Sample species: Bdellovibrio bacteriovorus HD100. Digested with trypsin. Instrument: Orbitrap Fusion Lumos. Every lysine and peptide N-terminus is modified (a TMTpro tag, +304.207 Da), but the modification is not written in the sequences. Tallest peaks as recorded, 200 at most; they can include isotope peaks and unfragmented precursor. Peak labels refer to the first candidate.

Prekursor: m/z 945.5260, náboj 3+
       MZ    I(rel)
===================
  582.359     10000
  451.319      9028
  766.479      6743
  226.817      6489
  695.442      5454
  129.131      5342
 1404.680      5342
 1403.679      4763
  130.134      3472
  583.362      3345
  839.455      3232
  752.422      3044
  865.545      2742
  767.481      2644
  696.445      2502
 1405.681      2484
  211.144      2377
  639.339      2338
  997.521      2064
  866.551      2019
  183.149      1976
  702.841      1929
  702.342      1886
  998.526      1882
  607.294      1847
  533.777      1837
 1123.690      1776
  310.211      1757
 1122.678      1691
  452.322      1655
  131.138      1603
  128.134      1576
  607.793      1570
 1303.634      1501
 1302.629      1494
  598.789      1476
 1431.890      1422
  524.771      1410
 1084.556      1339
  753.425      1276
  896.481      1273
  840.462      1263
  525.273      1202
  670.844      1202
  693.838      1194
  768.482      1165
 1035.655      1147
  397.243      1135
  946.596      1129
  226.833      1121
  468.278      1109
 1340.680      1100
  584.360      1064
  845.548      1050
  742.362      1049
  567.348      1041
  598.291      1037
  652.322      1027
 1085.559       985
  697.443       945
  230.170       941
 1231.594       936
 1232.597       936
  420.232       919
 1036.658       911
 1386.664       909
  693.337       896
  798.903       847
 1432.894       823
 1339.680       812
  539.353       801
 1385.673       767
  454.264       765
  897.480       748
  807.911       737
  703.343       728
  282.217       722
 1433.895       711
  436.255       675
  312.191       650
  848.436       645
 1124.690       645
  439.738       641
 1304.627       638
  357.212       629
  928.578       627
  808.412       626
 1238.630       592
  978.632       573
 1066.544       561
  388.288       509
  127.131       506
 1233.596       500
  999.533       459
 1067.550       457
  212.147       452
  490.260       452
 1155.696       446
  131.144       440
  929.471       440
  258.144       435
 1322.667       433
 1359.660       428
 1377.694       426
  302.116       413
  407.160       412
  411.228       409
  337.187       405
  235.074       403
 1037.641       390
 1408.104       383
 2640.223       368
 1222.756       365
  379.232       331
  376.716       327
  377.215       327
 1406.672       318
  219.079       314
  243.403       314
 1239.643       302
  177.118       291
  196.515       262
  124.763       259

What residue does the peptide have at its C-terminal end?
It is lysine (K).

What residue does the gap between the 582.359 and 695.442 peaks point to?
Subtraction gives 113.083, which matches the residue mass of leucine or isoleucine (L/I) (113.084).

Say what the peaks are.
451.32 y1 +K, 582.36 y2 +M, 695.44 y3 +L, 766.48 y4 +A, 865.55 y5 +V, 978.63 y6 +L, 1035.66 y7 +G, 1122.68 y8 +S, 1431.89 y11 +PLV, 468.28 b1 +Y, 639.34 b3 +GN, 752.42 b4 +L, 839.46 b5 +S, 896.48 b6 +G, 997.52 b7 +T, 1084.56 b8 +S, 1231.59 b9 +M[+15.9949], 1302.63 b10 +A, 1403.68 b11 +T, 1066.54 b8-18, 1238.63 b10-64, 1339.68 b11-64, 1385.67 b11-18, 1386.66 b11-17, 183.15 int. PL-28, 211.14 int. PL, 219.08 int. M[+15.9949]A, 235.07 int. SM[+15.9949], 258.14 int. LSG, 310.21 int. PLV, 312.19 int. TPL, 357.21 int. LVSG, 397.24 int. PLVS, 407.16 int. TSM[+15.9949]A, 454.26 int. PLVSG, 567.35 int. PLVSGL, 127.13 reporter ion, 128.13 reporter ion, 129.13 reporter ion, 130.13 reporter ion, 131.14 reporter ion, 131.14 reporter ion, 212.15 int. PL M+1, 452.32 y1 M+1, 583.36 y2 M+1, 584.36 y2 M+2, 696.45 y3 M+1, 697.44 y3 M+2, 753.43 b4 M+1, 767.48 y4 M+1, 768.48 y4 M+2, 840.46 b5 M+1, 866.55 y5 M+1, 897.48 b6 M+1, 998.53 b7 M+1, 999.53 b7 M+2, 1036.66 y7 M+1, 1067.55 b8-18 M+1, 1085.56 b8 M+1, 1123.69 y8 M+1, 1124.69 y8 M+2, 1232.60 b9 M+1, 1233.60 b9 M+2, 1239.64 b10-64 M+1, 1303.63 b10 M+1, 1304.63 b10 M+2, 1340.68 b11-64 M+1, 1404.68 b11 M+1, 1405.68 b11 M+2, 1406.67 b11 M+3, 1432.89 y11 M+1, 1433.90 y11 M+2

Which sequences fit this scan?
YGNLSGTSM[+15.9949]ATPLVSGLVALMK (99%)

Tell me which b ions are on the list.
b1, b3, b4, b5, b6, b7, b8, b9, b10 and b11.

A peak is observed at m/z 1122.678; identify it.
The ion y8 accounts for m/z 1122.678: the last 8 residues (SGLVALMK), charge 1+.